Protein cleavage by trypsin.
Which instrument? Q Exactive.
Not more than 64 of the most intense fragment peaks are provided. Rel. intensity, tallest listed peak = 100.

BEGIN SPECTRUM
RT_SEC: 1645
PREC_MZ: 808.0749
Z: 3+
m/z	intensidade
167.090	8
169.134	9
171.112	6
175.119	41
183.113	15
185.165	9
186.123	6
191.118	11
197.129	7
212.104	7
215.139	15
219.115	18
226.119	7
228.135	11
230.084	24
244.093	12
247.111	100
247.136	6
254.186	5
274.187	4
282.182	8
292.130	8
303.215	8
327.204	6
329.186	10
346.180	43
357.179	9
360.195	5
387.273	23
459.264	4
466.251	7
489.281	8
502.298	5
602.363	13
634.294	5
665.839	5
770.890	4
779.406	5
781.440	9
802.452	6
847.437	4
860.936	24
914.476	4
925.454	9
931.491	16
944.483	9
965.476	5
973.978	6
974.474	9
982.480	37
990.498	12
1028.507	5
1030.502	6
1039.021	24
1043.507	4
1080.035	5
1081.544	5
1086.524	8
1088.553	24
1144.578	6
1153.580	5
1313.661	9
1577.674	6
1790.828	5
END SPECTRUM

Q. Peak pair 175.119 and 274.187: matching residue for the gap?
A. The gap amounts to 99.068; the matching residue is valine (V) at residue mass 99.068.

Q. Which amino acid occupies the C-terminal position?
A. Arginine, symbol R.

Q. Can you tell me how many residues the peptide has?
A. Number of residues: 21.

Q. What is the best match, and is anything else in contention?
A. VM(ox)VINEYQVNLGDESGRDLVR (confidence 0.99)

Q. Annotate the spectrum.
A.
175.119 → y1
274.187 → y2
387.273 → y3
502.298 → y4
802.452 → y7
931.491 → y8
466.251 → y8^2
665.839 → y12^2
779.406 → y14^2
860.936 → y15^2
925.454 → y16^2
982.480 → y17^2
1039.021 → y18^2
1088.553 → y19^2
247.111 → b2
346.180 → b3
459.264 → b4
914.476 → y8-17
1028.507 → y9-18
1086.524 → y10-17
1313.661 → y12-17
770.890 → y14-17^2
1030.502 → y18-17^2
1080.035 → y19-17^2
183.113 → b2-64
282.182 → b3-64
219.115 → a2
171.112 → LG internal
228.135 → IN internal
244.093 → NE internal
292.130 → YQ internal
327.204 → VIN internal
357.179 → INE internal
360.195 → M(ox)VI internal